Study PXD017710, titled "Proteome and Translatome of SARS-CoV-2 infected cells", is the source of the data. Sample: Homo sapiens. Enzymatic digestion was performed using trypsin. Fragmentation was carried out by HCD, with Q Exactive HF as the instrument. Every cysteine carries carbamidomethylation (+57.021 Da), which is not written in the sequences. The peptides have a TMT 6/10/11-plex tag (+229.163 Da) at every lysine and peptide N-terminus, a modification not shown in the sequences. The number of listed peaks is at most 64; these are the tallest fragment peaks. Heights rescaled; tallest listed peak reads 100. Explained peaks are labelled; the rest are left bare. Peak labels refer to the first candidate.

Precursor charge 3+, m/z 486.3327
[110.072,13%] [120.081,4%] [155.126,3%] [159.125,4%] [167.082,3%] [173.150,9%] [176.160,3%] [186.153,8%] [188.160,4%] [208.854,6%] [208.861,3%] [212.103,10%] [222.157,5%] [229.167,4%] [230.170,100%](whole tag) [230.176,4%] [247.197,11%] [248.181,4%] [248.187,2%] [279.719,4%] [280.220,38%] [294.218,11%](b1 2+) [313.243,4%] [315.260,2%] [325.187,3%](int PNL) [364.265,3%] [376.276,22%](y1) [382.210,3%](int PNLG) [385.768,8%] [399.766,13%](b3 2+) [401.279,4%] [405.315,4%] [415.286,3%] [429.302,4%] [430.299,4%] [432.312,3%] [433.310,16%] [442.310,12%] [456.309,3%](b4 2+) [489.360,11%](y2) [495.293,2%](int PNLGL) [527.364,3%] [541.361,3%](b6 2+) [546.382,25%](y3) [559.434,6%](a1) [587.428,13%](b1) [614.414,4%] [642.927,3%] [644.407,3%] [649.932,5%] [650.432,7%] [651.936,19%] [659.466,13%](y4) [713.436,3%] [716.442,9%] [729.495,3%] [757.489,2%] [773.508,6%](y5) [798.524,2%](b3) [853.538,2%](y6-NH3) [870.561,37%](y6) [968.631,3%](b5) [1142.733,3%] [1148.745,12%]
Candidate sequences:
- KPNLGLK, probability 99%
Calculated mass: 1455.9746 Da
Matched intensity: 49%
Cleavages seen: 6 of 6
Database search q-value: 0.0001
Source protein: Tyrosine-protein kinase BAZ1B (BAZ1B, Q9UIG0)
Protein positions: 1037-1043
Measured neutral mass: 1455.976 Da
Residues whose order the peaks leave open: none